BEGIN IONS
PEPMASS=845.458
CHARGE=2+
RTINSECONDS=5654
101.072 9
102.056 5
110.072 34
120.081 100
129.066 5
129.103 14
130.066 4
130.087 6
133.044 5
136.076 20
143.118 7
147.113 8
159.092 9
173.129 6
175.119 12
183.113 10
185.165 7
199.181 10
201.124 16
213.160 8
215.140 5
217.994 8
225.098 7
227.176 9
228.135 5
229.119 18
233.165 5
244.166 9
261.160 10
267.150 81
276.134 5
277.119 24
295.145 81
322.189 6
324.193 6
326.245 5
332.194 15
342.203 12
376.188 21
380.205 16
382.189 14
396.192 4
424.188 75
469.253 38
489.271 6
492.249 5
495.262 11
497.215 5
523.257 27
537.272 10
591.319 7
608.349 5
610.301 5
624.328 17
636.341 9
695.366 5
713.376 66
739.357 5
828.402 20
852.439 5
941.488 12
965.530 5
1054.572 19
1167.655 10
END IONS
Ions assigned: {"332.194": "y2 +K(gg)A", "469.253": "y3 +H", "713.376": "y5 +PF", "828.402": "y6 +D", "941.488": "y7 +I", "1054.572": "y8 +L", "1167.655": "y9 +I", "295.145": "b2 +FF", "424.188": "b3 +E", "523.257": "b4 +V", "636.341": "b5 +I", "267.150": "a2", "396.192": "a3", "495.262": "a4", "608.349": "a5", "185.165": "internal VI-28", "199.181": "internal IL-28", "201.124": "internal EV-28", "213.160": "internal VI", "227.176": "internal IL", "229.119": "internal EV", "277.119": "internal FE", "324.193": "internal EVI-18", "326.245": "internal VIL", "342.203": "internal EVI", "376.188": "internal FEV", "380.205": "internal HK(gg)", "382.189": "internal PFH", "489.271": "internal FEVI", "497.215": "internal DPFH", "624.328": "internal PFHK(gg)", "102.056": "imm(E)", "110.072": "imm(H)", "120.081": "imm(F)"}
Candidate peptides:
- FFEVILIDPFHK(gg)A 0.99
PTMs: a diglycine remnant of ubiquitin on K12; Molecular formula: C83H120N18O20; Calculated monoisotopic mass: 1688.8926 Da; Bond coverage: 9 of 12; Source protein: Large ribosomal subunit protein eL15 (RPL15, P61313); Protein positions: 129-141; Observed mass: 1688.901 Da

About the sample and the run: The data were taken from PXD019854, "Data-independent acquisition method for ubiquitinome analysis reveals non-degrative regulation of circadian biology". Organism: Homo sapiens. Lysis in SDC buffer, reduction/alkylation, trypsin/LysC digestion; basic reversed-phase fractionation into 96 fractions concatenated into pools; K-ε-GG antibody diGly enrichment; nanoLC (50 cm C18) on Q Exactive HF-X, DDA Top12 HCD for library. Sample details: strain: U2OS; material: cells; treatment: MG132 (proteasome inhibitor); dose: 10 µM; time: 4 h; medium: DMEM with 10% fetal bovine serum; extract: diGly (K-ε-GG) antibody enrichment; fraction: pool P1. Digestion was done with trypsin. Fragmentation | HCD.